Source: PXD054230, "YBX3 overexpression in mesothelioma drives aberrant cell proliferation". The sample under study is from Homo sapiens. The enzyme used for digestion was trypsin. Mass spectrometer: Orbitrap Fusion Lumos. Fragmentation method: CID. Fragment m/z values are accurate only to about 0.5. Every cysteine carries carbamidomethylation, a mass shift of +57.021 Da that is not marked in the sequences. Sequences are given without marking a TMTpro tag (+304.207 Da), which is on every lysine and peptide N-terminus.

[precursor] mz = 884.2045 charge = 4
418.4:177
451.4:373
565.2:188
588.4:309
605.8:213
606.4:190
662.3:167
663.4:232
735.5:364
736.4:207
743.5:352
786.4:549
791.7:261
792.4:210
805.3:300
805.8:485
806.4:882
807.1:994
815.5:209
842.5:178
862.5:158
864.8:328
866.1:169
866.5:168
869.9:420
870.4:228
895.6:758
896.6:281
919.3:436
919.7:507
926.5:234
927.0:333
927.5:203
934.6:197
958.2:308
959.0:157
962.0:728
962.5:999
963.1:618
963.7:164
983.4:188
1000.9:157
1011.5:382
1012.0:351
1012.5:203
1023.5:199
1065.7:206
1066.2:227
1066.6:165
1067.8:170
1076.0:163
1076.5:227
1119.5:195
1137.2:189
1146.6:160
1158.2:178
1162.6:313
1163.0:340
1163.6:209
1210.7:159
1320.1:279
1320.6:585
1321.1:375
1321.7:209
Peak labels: 805.8 is y15^2+, 869.9 is y16^2+, 926.5 is y17^2+, 962.0 is y18^2+, 1011.5 is y19^2+, 1076.0 is y20^2+, 1119.5 is y21^2+, 1163.0 is y22^2+, 1320.6 is y25^2+, 418.4 is b1, 588.4 is b3, 735.5 is b4, 895.6 is b5, 1210.7 is b8, 736.4 is b4 M+1, 896.6 is b5 M+1
Leading candidate: LVAFCPFASSQVALENANAVSEGVVHEDLR 90%
Modified residues: only the fixed ones
Elemental formula: C149[13C]7H246N40[15N]2O49S
Share of listed intensity explained: 29%
Backbone bonds with an ion: 12 of 29
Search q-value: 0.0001
From protein: Nucleolar protein 56 (NOP56, O00567)
Protein's organism: Homo sapiens
Precursor neutral mass: 3532.789 Da
Residues whose order the peaks leave open: V2-A3, P6-A8, N16-R30